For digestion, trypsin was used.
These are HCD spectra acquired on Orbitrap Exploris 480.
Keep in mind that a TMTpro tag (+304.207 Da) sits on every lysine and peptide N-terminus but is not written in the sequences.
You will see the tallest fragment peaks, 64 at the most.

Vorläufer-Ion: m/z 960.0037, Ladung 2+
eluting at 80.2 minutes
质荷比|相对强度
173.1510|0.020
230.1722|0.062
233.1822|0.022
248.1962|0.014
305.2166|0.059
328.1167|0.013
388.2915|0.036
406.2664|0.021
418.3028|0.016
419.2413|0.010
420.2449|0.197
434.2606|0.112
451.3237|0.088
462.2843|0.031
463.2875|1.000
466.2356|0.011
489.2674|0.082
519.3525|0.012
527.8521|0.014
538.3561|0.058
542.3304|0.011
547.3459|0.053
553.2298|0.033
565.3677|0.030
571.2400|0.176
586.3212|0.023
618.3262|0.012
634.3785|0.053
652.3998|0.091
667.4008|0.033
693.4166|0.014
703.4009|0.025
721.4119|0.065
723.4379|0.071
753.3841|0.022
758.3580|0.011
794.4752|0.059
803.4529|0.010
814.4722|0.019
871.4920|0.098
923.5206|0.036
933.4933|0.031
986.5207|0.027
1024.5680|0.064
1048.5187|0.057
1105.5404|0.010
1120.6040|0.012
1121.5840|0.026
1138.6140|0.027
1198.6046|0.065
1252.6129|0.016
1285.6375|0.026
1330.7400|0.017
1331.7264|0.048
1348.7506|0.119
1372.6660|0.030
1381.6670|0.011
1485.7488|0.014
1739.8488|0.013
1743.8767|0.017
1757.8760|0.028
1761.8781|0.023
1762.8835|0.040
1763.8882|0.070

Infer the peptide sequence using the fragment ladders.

For the precursor at m/z 960.0037 in charge state 2+, the neutral mass is 1917.993 Da.

y series, C-terminal end first, starting from the mass of water plus a proton (19.018):
y1 451.3237: +432.3059 = K(+304.21)
y2 538.3561: +87.0324 = S
y3 667.4008: +129.0447 = E
y4 814.4722: +147.0714 = F
y5 871.4920: +57.0198 = G
y6 986.5207: +115.0287 = D
y8 1198.6046: +212.0839 = perhaps D + P (order unknown)
y9 1285.6375: +87.0329 = S
y10 1372.6660: +87.0285 = S
y11 1485.7488: +113.0828 = L/I
Last y -> MH+ (whole peptide): 433.25 = E with the terminal +304.21

b series, read from the N-terminus, beginning at a proton (1.007):
b1 434.2606: +433.2533 = E with the terminal +304.21
b2 547.3459: +113.0853 = L/I
b3 634.3785: +87.0326 = S
b4 721.4119: +87.0334 = S
b6 933.4933: +212.0814 = perhaps D + P (order unknown)
b7 1048.5187: +115.0254 = D
b8 1105.5404: +57.0217 = G
b9 1252.6129: +147.0725 = F
b10 1381.6670: +129.0541 = E
From the final b ion to the whole peptide (MH+ minus water): 519.32 = perhaps K(+304.21) + S (order unknown)

Partial sequence: ELSS<gap 212.0814>DGFESK. I and L are not distinguished.

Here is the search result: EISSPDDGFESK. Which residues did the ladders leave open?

The gap of 212.0814 is PD, calculated 212.080.
The peptide's calculated mass is 1917.982 Da.

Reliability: very high
Ions assigned: cleaved tag at 305.2166; int. PDD at 328.1167; a1 at 406.2664; b1 at 434.2606; y1 at 451.3237; a2 at 519.3525; y2 at 538.3561; b2 at 547.3459; b3 at 634.3785; y3 at 667.4008; a4 at 693.4166; b4-18 at 703.4009; b4 at 721.4119; y4 at 814.4722; y5 at 871.4920; b6 at 933.4933; y6 at 986.5207; b7 at 1048.5187; b8 at 1105.5404; y8 at 1198.6046; b9 at 1252.6129; y9 at 1285.6375; y10 at 1372.6660; b10 at 1381.6670; y11 at 1485.7488